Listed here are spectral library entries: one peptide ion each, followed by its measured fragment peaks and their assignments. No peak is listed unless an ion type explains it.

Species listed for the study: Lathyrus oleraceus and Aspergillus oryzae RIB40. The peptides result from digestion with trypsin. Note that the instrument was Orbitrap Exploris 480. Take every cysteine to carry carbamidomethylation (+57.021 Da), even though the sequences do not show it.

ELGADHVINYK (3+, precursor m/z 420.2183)
129.1030 = 33 <y1-H2O> / 130.0869 = 17 <y1-NH3> / 136.0756 = 36 <immonium Y> / 147.1131 = 25 <y1> / 215.1400 = 29 <a2> / 225.1237 = 14 <b2-H2O>
310.1778 = 14 <y2> / 381.1536 = 16 <int. GADH> / 387.2193 = 24 <y6 2+> / 424.2208 = 14 <y3> / 444.7357 = 20 <y7 2+> / 471.2486 = 8 <y8-H2O 2+>
499.7615 = 6 <y9-H2O 2+> / 500.2517 = 8 <y9-NH3 2+> / 508.7626 = 100 <y9 2+> / 537.3065 = 21 <y4> / 565.3136 = 6 <y10 2+> / 636.3785 = 15 <y5>
773.4424 = 7 <y6>
How sure: very high, 99%